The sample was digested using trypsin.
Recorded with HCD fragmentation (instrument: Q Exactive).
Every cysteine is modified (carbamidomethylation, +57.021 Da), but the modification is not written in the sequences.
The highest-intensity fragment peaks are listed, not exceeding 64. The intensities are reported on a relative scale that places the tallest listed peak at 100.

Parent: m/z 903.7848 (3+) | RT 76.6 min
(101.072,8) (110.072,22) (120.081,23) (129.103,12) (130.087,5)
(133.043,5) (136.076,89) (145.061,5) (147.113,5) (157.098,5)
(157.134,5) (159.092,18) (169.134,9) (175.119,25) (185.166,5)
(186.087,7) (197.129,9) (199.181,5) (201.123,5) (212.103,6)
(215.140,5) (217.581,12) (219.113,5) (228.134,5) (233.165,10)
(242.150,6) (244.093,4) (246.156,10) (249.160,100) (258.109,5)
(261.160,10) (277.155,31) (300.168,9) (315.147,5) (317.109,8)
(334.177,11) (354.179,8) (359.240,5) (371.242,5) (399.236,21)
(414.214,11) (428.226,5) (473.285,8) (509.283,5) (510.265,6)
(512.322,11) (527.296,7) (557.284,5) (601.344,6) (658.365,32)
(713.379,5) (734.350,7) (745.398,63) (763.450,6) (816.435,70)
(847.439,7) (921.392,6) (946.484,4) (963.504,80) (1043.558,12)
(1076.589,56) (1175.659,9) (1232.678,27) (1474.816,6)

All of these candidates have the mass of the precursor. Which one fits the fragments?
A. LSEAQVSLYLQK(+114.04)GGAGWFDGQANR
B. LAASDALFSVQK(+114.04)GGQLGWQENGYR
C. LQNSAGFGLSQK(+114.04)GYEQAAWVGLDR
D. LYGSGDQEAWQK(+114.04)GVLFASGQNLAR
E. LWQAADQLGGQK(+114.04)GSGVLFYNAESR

It's D: LYGSGDQEAWQK(+114.04)GVLFASGQNLAR. b and y ion matches: 3 for A, 1 for B, 4 for C, 16 for D and 3 for E.

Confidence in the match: 0.99
Peaks accounted for: 101.072 immonium Q | 120.081 immonium F | 129.103 int(GV-CO) | 136.076 immonium Y | 145.061 int(GS) | 157.098 int(GV) | 159.092 immonium W | 175.119 y1 | 186.087 int(GQ) | 219.113 int(FA) | 228.134 int(NL) | 233.165 int(LF-CO) | 244.093 int(DQ) | 246.156 y2 | 249.160 a2 | 258.109 int(QE) | 261.160 int(LF) | 277.155 b2 | 300.168 int(K(+114.04)G) | 315.147 int(WQ) | 317.109 int(GSGD) | 334.177 b3 | 359.240 y3 | 399.236 int(K(+114.04)GV) | 428.226 int(QK(+114.04)G) | 473.285 y4 | 512.322 int(K(+114.04)GVL) | 527.296 int(QK(+114.04)GV) | 557.284 int(WQK(+114.04)) | 601.344 y5 | 658.365 y6 | 745.398 y7 | 816.435 y8 | 921.392 b9 | 946.484 y9-NH3 | 963.504 y9 | 1076.589 y10 | 1175.659 y11 | 1232.678 y12 | 1474.816 y13